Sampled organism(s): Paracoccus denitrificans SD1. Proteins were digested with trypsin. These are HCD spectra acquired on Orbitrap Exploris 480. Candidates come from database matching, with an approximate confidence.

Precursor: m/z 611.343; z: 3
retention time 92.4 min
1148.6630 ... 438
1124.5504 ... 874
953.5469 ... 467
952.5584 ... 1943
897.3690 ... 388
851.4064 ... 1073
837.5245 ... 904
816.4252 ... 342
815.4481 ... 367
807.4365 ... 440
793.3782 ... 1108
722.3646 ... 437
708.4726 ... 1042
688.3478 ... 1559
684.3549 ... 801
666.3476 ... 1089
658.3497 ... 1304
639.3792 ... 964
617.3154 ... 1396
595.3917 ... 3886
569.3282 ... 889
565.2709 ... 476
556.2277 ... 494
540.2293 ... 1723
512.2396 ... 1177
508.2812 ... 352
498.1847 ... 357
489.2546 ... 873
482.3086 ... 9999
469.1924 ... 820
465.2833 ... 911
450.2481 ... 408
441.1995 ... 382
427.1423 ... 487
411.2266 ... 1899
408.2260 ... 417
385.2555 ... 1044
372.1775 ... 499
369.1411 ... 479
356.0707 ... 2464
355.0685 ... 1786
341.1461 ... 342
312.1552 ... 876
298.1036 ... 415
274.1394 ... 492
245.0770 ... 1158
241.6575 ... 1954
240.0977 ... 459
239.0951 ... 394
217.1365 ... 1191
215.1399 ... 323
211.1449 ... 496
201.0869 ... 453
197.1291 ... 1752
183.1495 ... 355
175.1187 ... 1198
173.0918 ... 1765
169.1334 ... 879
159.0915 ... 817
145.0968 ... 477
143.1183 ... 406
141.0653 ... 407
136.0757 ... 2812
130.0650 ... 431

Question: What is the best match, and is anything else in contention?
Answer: {"TATPVVDPVDEILPPLR": 0.99}

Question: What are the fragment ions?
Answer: [(145.0968, "a2"), (169.1334, "internal PV-CO"), (173.0918, "b2"), (175.1187, "y1"), (183.1495, "internal LP-CO"), (197.1291, "internal PV"), (211.1449, "internal LP"), (241.6575, "y4++"), (245.0770, "internal DE"), (274.1394, "b3"), (312.1552, "internal VDP"), (385.2555, "y3"), (411.2266, "internal PVVD"), (441.1995, "internal PVDE"), (465.2833, "y4-NH3"), (482.3086, "y4"), (569.3282, "b6"), (595.3917, "y5"), (666.3476, "b7-H2O"), (684.3549, "b7"), (708.4726, "y6"), (837.5245, "y7"), (1124.5504, "b11"), (1148.6630, "y10")]

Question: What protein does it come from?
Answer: Uracil-xanthine permease (Pden_1277, A1B1I8), residues 4 to 20.

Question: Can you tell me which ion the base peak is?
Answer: At m/z 482.3086: y4, corresponding to the last 4 residues (PPLR), charge 1+.

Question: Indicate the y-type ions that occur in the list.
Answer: y1, y3, y4, y5, y6, y7 and y10.